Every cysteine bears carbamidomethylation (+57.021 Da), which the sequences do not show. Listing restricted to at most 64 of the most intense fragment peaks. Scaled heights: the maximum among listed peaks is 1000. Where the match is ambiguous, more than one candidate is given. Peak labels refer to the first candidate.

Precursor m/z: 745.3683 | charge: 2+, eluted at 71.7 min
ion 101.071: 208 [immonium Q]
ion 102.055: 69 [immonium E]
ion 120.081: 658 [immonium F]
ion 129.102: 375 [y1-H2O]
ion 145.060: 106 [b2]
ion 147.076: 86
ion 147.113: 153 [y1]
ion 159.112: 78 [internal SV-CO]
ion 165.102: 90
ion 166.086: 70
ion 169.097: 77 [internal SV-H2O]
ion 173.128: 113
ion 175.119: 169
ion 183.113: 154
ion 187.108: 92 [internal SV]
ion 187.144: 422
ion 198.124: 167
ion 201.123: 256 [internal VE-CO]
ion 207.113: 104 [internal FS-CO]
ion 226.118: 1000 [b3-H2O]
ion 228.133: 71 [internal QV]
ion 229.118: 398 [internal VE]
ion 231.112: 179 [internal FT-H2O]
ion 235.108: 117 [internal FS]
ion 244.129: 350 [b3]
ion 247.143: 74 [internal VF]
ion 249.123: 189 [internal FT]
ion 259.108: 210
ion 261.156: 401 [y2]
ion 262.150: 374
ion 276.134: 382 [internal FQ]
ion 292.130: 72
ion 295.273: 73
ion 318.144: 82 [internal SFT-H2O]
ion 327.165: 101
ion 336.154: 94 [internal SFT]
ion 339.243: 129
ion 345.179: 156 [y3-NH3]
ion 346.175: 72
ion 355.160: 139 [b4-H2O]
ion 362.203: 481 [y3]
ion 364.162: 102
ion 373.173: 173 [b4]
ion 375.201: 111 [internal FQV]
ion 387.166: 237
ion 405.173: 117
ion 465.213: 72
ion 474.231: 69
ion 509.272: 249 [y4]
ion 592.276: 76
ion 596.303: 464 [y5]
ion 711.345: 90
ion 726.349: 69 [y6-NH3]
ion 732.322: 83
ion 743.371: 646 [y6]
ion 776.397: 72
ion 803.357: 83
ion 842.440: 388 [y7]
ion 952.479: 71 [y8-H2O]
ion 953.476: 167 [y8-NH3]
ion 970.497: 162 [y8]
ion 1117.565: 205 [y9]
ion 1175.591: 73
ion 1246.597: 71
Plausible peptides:
#1 GSVEFQVFSFTNK (0.99)
Mods: none; Monoisotopic mass: 1488.7249 Da; Error: -1.9 ppm

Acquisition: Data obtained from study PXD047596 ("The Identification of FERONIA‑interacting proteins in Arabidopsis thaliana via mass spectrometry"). Source organism: Arabidopsis thaliana. The digest was prepared with trypsin. Instrument and fragmentation method: Q Exactive HF-X, HCD.